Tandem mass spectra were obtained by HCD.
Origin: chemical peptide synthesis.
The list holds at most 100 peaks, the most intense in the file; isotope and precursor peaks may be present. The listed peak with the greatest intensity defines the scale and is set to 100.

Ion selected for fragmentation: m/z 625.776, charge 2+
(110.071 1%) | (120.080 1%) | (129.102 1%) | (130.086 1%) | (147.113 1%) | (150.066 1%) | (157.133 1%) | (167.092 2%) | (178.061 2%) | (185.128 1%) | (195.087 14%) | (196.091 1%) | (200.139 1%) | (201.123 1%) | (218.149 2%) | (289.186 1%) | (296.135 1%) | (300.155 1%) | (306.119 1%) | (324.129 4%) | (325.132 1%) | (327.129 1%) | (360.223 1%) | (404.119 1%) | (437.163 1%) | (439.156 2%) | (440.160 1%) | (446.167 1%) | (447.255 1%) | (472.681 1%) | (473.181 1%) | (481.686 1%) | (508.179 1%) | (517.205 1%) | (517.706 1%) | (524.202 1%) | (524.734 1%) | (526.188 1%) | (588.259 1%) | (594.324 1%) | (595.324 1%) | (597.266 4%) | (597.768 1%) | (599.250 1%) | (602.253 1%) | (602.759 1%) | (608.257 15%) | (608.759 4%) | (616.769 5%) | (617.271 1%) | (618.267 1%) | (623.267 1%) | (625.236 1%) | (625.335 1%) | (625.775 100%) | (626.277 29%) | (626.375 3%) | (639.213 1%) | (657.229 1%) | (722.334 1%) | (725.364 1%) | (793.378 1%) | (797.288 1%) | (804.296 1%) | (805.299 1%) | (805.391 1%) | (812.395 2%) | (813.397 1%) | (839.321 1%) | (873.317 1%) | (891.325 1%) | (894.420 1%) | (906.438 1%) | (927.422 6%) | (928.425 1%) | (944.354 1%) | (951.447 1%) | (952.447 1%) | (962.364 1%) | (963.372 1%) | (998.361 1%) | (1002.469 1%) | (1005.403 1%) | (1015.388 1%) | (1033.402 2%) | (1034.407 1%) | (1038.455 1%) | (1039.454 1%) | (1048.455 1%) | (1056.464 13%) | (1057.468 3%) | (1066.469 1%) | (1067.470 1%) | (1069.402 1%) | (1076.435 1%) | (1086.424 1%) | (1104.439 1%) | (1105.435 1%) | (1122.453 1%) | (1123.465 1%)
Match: GHEDSMFSAAAK
How sure: secure, 99%
Molecular formula: C52H79N15O19S
Calculated monoisotopic mass: 1249.5397 Da
Precursor neutral mass: 1249.537 Da
Ions assigned: precursor^2 at 625.78, precursor^2 13C at 626.28, b(2) at 195.09, y(10) at 1056.46, y(9) at 927.42, precursor-18^2 at 616.77, b(3) at 324.13, y(11)^2 at 597.27, y(10) 13C at 1057.47, y(8) at 812.40, a(2) at 167.09, y(2) at 218.15, b(10) at 1033.40, b(4) at 439.16, y(1) at 147.11, precursor-18^2 13C at 617.27, y(6) at 594.32, b(11) at 1104.44, y(5) at 447.26, y(9) 13C at 928.43, y(11)^2 13C at 597.77, b(9)-18^2 at 472.68, y(3) at 289.19, y(7) at 725.36, y(1)-18 at 129.10, b(9) at 962.36, b(6) at 657.23, b(7) at 804.30, b(5) at 526.19, y(10)-18 at 1038.46, y(4) at 360.22, b(3)-18 at 306.12, b(10)^2 at 517.21, y(1)-17 at 130.09, b(2) 13C at 196.09, b(8) at 891.33, b(9)^2 at 481.69, b(9)-18 at 944.35, y(8) 13C at 813.40, b(10) 13C at 1034.41, b(11) 13C at 1105.44, b(6)-18 at 639.21, imm. H at 110.07, b(8)-18 at 873.32, b(3) 13C at 325.13, a(3) at 296.14, b(10)^2 13C at 517.71, imm. F at 120.08, y(10)-18 13C at 1039.45, y(2)-18 at 200.14, b(10)-18 at 1015.39, y(2)-17 at 201.12, a(10) at 1005.40, b(5)-18 at 508.18, b(7) 13C at 805.30, b(8)-18^2 at 437.16, b(9)-18^2 13C at 473.18, y(11)-18^2 at 588.26, b(9) 13C at 963.37, y(6) 13C at 595.32, b(4) 13C at 440.16, b(8)^2 at 446.17, b(11)-18 at 1086.42